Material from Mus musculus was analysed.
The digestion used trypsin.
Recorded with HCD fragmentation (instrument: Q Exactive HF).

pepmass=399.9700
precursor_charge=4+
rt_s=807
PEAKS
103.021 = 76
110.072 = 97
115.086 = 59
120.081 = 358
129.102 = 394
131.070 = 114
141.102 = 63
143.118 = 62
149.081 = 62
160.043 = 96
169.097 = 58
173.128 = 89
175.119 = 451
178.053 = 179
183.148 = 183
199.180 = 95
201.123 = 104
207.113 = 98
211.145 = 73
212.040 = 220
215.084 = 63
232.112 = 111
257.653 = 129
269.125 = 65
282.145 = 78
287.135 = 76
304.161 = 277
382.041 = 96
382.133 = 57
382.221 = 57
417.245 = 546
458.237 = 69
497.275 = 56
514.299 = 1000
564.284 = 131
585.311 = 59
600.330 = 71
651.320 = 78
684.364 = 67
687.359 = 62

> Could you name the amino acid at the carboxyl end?
R, that is, arginine.

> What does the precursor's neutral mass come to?
1595.851 Da [(m/z − 1.00728) × 4].

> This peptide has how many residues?
14 residues long.

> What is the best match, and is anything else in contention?
1) CKVNNKDLPAPIER 98%

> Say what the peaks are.
y(1) at 175.119 | y(2) at 304.161 | y(3) at 417.245 | y(4) at 514.299 | y(4)++ at 257.653 | b(2) at 232.112 | b(6) at 687.359 | b(8)++ at 458.237 | y(2)-NH3 at 287.135 | y(4)-NH3 at 497.275 | b(2)-NH3 at 215.084 | internal PA-CO at 141.102 | internal PA at 169.097 | internal LP-CO at 183.148 | internal LP at 211.145

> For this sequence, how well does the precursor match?
Theoretical m/z = 399.9686, thus error = +3.5 ppm.

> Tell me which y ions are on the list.
y1, y2, y3 and y4.

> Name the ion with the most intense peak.
The peak at m/z 514.299 comes from y(4), that is, the last 4 residues (PIER), charge 1+.